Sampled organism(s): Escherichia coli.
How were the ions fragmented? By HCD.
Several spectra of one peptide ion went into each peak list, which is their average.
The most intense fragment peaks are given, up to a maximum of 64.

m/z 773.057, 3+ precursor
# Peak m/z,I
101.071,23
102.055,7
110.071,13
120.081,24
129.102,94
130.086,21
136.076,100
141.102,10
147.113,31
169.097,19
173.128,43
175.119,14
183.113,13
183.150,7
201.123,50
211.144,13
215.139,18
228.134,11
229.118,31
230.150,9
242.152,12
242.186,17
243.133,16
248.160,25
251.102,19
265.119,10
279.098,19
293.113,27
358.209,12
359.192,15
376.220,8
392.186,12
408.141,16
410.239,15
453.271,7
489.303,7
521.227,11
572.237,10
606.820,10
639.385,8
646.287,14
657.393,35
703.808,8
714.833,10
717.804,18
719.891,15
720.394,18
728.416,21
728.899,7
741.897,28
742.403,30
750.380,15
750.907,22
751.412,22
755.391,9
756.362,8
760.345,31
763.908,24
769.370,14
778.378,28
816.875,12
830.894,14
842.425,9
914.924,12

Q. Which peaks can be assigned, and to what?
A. {"y1": 147.113, "y2": 248.160, "y3": 376.220, "y4": 489.303, "y6": 657.393, "y14^2": 778.378, "y15^2": 842.425, "b2": 229.118, "b3": 392.186, "b4": 521.227, "b9^2": 572.237, "b12^2": 717.804, "b14^2": 830.894, "b16^2": 914.924, "y1-H2O": 129.102, "y1-NH3": 130.086, "y2-H2O": 230.150, "y3-H2O": 358.209, "y3-NH3": 359.192, "y6-H2O": 639.385, "y14-H2O^2": 769.370, "a2": 201.123, "internal-PA-CO": 141.102, "internal-PA": 169.097, "internal-IP-CO": 183.150, "internal-IP": 211.144, "internal-EL-CO": 215.139, "internal-LQ": 242.152, "internal-LK": 242.186, "internal-EL": 243.133, "internal-DY-CO": 251.102, "internal-YE-CO": 265.119, "internal-DY": 279.098, "internal-YE": 293.113, "internal-DYE": 408.141, "internal-PALQ": 410.239, "Q immonium": 101.071, "E immonium": 102.055, "F immonium": 120.081, "Y immonium": 136.076}

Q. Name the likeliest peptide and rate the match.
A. LDYELKPMDFSGIIPALQTK and a potassium ion in place of a proton (+37.956 Da), position not fixed by the fragments
Confidence: secure
Runners-up: none in contention